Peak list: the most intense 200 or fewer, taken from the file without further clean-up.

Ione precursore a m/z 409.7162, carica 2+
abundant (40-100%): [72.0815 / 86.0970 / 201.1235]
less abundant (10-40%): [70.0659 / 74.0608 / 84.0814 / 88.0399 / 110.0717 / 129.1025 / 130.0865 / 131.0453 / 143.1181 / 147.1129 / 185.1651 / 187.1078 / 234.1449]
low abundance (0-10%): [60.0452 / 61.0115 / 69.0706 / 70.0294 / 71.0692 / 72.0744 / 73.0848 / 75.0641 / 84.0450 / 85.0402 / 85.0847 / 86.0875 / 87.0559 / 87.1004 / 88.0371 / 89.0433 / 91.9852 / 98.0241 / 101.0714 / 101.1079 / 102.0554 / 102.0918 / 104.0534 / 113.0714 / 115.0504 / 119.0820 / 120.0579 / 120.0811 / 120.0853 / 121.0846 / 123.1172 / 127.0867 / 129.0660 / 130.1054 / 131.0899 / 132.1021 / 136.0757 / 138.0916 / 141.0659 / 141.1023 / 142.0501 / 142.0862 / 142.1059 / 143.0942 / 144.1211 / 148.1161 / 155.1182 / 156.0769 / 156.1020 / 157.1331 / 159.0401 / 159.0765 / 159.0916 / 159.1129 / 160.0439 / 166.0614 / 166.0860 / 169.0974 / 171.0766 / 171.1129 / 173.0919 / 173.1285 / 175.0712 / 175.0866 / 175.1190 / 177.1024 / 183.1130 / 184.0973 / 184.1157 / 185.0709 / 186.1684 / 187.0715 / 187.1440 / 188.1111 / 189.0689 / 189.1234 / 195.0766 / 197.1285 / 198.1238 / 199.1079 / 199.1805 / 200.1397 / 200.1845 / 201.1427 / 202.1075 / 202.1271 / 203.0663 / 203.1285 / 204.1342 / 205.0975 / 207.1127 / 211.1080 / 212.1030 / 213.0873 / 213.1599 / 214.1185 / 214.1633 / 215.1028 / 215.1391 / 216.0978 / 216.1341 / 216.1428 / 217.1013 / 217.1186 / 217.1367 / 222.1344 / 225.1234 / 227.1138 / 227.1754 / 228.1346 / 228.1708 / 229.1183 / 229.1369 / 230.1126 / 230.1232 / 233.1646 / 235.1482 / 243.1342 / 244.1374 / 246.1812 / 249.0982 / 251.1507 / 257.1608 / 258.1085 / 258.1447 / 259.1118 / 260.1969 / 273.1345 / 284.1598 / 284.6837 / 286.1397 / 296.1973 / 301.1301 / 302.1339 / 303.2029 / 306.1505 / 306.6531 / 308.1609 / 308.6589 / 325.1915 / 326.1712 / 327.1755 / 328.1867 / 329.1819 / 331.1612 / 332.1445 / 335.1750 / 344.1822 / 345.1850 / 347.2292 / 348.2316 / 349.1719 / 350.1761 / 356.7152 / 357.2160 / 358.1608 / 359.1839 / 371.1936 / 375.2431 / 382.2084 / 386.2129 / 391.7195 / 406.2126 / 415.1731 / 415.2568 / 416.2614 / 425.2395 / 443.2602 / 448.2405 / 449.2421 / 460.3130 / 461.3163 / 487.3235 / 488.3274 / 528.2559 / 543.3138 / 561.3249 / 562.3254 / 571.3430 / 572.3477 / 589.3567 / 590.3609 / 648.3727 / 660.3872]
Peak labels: [(147.1129, "y1"), (234.1449, "y2"), (349.1719, "y3"), (448.2405, "y4"), (561.3249, "y5"), (660.3872, "y6"), (159.0401, "b1"), (258.1085, "b2"), (371.1936, "b3"), (129.1025, "y1-H2O"), (130.0865, "y1-NH3"), (216.1341, "y2-H2O"), (217.1186, "y2-NH3"), (331.1612, "y3-H2O"), (332.1445, "y3-NH3"), (543.3138, "y5-H2O"), (131.0453, "a1"), (230.1126, "a2"), (175.0712, "int(DS-CO)"), (185.1651, "int(VL-CO)"), (187.1078, "int(VD-CO)"), (203.0663, "int(DS)"), (213.1599, "int(VL)"), (215.1028, "int(VD)"), (302.1339, "int(VDS)"), (328.1867, "int(LVD)"), (60.0452, "imm S"), (72.0815, "imm V"), (84.0814, "imm K-NH3"), (86.0970, "imm L/I"), (88.0399, "imm D"), (101.1079, "imm K"), (73.0848, "imm V+i"), (85.0847, "imm K-NH3+i"), (87.1004, "imm L/I+i"), (89.0433, "imm D+i"), (130.1054, "y1-H2O+i"), (131.0899, "y1-NH3+i"), (148.1161, "y1+i"), (186.1684, "int(VL-CO)+i"), (188.1111, "int(VD-CO)+i"), (214.1633, "int(VL)+i"), (235.1482, "y2+i"), (259.1118, "b2+i"), (350.1761, "y3+i"), (449.2421, "y4+i"), (562.3254, "y5+i")]
Possible peptides:
1) (carb)-DVLVDSK (prob. 90%)
Chemical formula: C34H59N9O14
Calculated mass: 817.4181 Da
Error: -0.4 ppm
Precursor neutral mass: 817.418 Da
Residues the ladder does not order: none

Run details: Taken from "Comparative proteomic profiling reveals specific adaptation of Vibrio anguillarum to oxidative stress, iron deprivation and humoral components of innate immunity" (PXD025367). Cultures in LB with 2% salt (LBs20) at 25°C harvested at several OD600 values or grown in M9va with salmon serum; pellet and secretome separated, bead homogenization, TCA precipitation, trypsin digestion, nanoLC-MS/MS on Ultimate 3000 with Q Exactive. Sample details: organism: Vibrio anguillarum. The peptides come from proteins digested with trypsin. Instrument: Q Exactive; fragmentation: HCD.